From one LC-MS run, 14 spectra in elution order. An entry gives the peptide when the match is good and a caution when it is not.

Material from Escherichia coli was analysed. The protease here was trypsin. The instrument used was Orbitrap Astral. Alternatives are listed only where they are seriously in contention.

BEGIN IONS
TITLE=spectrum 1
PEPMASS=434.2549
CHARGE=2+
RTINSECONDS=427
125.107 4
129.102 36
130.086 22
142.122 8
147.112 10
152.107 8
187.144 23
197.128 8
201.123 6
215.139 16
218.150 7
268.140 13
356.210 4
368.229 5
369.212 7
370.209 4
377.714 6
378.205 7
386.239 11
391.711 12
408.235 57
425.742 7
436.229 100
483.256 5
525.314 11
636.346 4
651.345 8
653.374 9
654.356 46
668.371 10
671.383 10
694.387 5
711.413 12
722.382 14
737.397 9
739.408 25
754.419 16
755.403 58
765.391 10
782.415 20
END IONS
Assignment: no reliable match

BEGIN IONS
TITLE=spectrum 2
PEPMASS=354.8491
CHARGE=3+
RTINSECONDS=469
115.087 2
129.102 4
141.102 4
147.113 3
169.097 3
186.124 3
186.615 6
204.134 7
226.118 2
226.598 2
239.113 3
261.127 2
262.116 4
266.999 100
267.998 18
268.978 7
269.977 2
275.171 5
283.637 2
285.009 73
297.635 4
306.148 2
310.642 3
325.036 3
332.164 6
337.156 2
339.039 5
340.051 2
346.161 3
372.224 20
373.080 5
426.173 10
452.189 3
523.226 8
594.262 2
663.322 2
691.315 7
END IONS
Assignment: GN[Ammonia-loss]DRPPAPAGK
Est. probability: 70%
Other possibilities: none
Fragment annotation: 147.113 y1; 204.134 y2; 275.171 y3; 372.224 y4; 186.615 y4++; 426.173 b4; 523.226 b5; 262.116 b5++; 310.642 b6++; 691.315 b7; 346.161 b7++; 129.102 y1-H2O; 186.124 y2-H2O; 337.156 b7-H2O++; 663.322 a7; 226.118 PAG internal

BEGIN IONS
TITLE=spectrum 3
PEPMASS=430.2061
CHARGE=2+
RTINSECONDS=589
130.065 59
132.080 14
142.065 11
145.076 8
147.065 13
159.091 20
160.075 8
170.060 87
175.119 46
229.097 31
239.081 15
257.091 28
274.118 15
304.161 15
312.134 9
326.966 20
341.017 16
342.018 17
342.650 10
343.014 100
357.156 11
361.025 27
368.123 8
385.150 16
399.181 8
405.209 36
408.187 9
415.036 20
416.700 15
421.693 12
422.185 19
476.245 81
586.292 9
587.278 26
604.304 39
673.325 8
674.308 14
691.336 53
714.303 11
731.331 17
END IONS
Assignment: no reliable match

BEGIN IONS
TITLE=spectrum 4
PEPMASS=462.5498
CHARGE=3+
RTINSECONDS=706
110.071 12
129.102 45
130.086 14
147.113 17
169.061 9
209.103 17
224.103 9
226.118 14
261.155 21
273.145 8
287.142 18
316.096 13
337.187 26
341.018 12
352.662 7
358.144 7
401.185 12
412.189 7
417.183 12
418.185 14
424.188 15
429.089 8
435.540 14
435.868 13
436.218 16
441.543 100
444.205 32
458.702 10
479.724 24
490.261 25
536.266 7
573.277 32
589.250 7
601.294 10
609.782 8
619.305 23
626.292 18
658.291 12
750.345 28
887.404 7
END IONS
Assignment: no confident match

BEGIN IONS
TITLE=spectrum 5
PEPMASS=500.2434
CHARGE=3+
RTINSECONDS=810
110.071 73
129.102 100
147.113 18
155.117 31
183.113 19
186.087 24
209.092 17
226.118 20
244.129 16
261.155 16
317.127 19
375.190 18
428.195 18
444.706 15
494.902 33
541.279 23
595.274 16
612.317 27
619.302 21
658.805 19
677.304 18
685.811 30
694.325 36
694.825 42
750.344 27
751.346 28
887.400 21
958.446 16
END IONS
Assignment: unidentified

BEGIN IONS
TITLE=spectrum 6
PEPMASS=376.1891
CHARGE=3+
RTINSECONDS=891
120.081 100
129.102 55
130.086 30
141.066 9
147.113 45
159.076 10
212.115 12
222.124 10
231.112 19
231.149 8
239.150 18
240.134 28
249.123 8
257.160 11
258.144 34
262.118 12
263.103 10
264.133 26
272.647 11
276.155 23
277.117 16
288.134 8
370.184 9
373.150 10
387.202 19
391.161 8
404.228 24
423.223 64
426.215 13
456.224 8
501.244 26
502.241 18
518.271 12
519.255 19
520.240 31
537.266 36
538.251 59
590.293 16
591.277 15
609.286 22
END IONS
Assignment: KQFNAN[Deamidated]FEK
Est. probability: 55%
Other possibilities: KQFN[Deamidated]ANFEK (prob. 15%)
The peaks do not settle the modification site.
Fragment annotation (top candidate): 147.113 y1; 276.155 y2; 423.223 y3; 212.115 y3++; 538.251 y4; 609.286 y5; 257.160 b2; 404.228 b3; 518.271 b4; 129.102 y1-H2O; 130.086 y1-NH3; 258.144 y2-H2O; 520.240 y4-H2O; 591.277 y5-H2O; 239.150 b2-H2O; 240.134 b2-NH3; 120.081 b2-H2O++; 387.202 b3-NH3; 501.244 b4-NH3; 370.184 precursor-H2O+++; 249.123 FE-CO internal; 262.118 FN internal; 263.103 N[Deamidated]F internal; 277.117 FE internal

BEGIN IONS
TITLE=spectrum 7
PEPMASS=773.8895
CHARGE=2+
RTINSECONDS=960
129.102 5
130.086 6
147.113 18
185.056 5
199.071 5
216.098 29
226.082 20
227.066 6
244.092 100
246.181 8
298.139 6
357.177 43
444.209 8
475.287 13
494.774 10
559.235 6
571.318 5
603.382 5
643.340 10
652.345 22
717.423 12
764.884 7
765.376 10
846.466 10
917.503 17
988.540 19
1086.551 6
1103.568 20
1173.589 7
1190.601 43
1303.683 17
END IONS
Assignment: NELSDAAENKGTAVK
Est. probability: 99%
Other possibilities: none
Fragment annotation: 147.113 y1; 246.181 y2; 475.287 y5; 603.382 y6; 717.423 y7; 846.466 y8; 917.503 y9; 988.540 y10; 494.774 y10++; 1103.568 y11; 1190.601 y12; 1303.683 y13; 652.345 y13++; 244.092 b2; 357.177 b3; 444.209 b4; 559.235 b5; 129.102 y1-H2O; 130.086 y1-NH3; 1086.551 y11-NH3; 643.340 y13-H2O++; 226.082 b2-H2O; 227.066 b2-NH3; 216.098 a2; 764.884 precursor-H2O++; 765.376 precursor-NH3++

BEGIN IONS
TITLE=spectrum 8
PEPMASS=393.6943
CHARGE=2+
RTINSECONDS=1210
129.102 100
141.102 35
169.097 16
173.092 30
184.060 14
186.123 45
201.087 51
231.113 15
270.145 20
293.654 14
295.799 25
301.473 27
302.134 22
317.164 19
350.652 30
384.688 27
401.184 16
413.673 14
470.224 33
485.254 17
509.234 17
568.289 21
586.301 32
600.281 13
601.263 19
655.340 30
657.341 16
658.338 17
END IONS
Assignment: GKMPATAE[Dehydrated]
Est. probability: 90%
Other possibilities: none
Fragment annotation: 201.087 y2; 302.134 y3; 470.224 y5; 601.263 y6; 186.123 b2; 317.164 b3; 485.254 b5; 586.301 b6; 293.654 b6++; 657.341 b7; 169.097 b2-NH3; 568.289 b6-H2O; 384.688 precursor-H2O++; 173.092 AT internal; 270.145 PAT internal; 401.184 MPAT internal

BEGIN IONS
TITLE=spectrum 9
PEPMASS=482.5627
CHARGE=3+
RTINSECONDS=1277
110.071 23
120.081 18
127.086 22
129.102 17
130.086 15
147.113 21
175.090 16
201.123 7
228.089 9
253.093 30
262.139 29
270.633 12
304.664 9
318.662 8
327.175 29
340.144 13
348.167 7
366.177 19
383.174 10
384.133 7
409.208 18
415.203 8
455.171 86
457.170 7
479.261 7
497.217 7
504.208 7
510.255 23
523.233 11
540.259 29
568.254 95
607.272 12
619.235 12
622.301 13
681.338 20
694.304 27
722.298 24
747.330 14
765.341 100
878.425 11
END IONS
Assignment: AMHDIIASD[Dehydrated]TFDK
Est. probability: 70%
Other possibilities: AMHDIIAS[Dehydrated]DTFDK (prob. 15%)
The peaks do not settle the modification site.
Fragment annotation (top candidate): 147.113 y1; 262.139 y2; 409.208 y3; 510.255 y4; 607.272 y5; 694.304 y6; 765.341 y7; 383.174 y7++; 878.425 y8; 622.301 y11++; 415.203 y11+++; 340.144 b3; 455.171 b4; 228.089 b4++; 568.254 b5; 681.338 b6; 129.102 y1-H2O; 130.086 y1-NH3; 747.330 y7-H2O; 175.090 a2; 540.259 a5; 253.093 HD internal; 366.177 HDI internal; 384.133 MHD internal; 479.261 HDII internal; 497.217 MHDI internal; 110.071 imm(H); 120.081 imm(F)

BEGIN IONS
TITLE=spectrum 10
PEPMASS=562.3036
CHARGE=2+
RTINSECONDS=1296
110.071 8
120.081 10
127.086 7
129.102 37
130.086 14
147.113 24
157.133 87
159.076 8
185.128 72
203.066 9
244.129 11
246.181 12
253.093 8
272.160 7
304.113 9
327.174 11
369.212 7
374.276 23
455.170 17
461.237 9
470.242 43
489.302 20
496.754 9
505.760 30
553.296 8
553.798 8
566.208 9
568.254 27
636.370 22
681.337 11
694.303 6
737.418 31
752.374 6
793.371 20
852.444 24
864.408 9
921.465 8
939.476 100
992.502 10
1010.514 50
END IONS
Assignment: IASDTFDKVK
Est. probability: 99%
Other possibilities: none
Fragment annotation: 147.113 y1; 246.181 y2; 374.276 y3; 489.302 y4; 636.370 y5; 737.418 y6; 369.212 y6++; 852.444 y7; 939.476 y8; 470.242 y8++; 1010.514 y9; 505.760 y9++; 185.128 b2; 272.160 b3; 129.102 y1-H2O; 130.086 y1-NH3; 921.465 y8-H2O; 461.237 y8-H2O++; 992.502 y9-H2O; 496.754 y9-H2O++; 157.133 a2; 553.296 precursor-H2O++; 159.076 AS internal; 203.066 SD internal; 244.129 DK internal; 304.113 SDT internal; 120.081 imm(F); 553.798 precursor-H2O++ iso1

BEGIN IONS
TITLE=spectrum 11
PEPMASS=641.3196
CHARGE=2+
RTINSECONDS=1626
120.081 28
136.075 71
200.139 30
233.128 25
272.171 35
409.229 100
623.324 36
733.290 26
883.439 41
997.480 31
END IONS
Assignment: ANVNPYVDHPR
Est. probability: 99%
Other possibilities: none
Fragment annotation: 272.171 y2; 409.229 y3; 623.324 y5; 883.439 y7; 997.480 y8; 136.075 imm(Y)

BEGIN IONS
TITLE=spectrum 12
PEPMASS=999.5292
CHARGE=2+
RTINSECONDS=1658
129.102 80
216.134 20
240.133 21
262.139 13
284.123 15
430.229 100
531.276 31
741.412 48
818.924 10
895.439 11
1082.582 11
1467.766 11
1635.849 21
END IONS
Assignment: FSKPAAWQNNLPLTPADK
Est. probability: 90%
Other possibilities: none
Fragment annotation: 262.139 y2; 430.229 y4; 531.276 y5; 741.412 y7; 1082.582 y10; 1635.849 y15; 1467.766 b13; 129.102 y1-H2O; 216.134 SK internal; 240.133 PAA internal; 284.123 PAD internal

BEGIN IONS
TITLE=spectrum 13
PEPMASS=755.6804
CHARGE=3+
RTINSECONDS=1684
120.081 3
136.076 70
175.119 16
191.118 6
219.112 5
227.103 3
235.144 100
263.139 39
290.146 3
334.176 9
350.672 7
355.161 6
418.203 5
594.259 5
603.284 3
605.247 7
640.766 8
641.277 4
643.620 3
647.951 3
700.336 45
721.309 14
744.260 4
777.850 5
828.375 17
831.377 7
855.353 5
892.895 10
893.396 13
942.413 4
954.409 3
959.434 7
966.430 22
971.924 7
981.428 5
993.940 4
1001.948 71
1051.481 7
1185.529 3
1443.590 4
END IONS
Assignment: YVAFETIYAPEQMPGQQDR with a sodium ion in place of a proton (+21.982 Da); the site is not settled
Est. probability: 90%
Other possibilities: none
Fragment annotation: 175.119 y1; 290.146 y2; 418.203 y3; 603.284 y5; 700.336 y6; 350.672 y6++; 831.377 y7; 959.434 y8; 721.309 y12++; 777.850 y13++; 828.375 y14++; 892.895 y15++; 966.430 y16++; 1001.948 y17++; 1051.481 y18++; 263.139 b2; 334.176 b3; 942.413 y8-NH3; 235.144 a2; 191.118 AF-CO internal; 219.112 AF internal; 120.081 imm(F); 136.076 imm(Y); 893.396 y15++ iso1

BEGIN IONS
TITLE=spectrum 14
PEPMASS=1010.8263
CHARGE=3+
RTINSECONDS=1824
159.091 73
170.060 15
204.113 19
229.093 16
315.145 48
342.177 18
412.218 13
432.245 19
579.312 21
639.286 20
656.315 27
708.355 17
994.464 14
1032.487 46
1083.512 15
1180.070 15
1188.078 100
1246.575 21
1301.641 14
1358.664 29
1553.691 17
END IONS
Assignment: WQNNLPLTPADKVSGYNNFYEFGLDK
Est. probability: 90%
Other possibilities: none
Fragment annotation: 432.245 y4; 579.312 y5; 708.355 y6; 1246.575 y10; 1553.691 y13; 1032.487 y18++; 1188.078 y21++; 1301.641 y23++; 1358.664 y24++; 315.145 b2; 656.315 b5; 639.286 b5-NH3; 229.093 NN internal; 342.177 NNL internal; 412.218 PADK internal; 159.091 imm(W)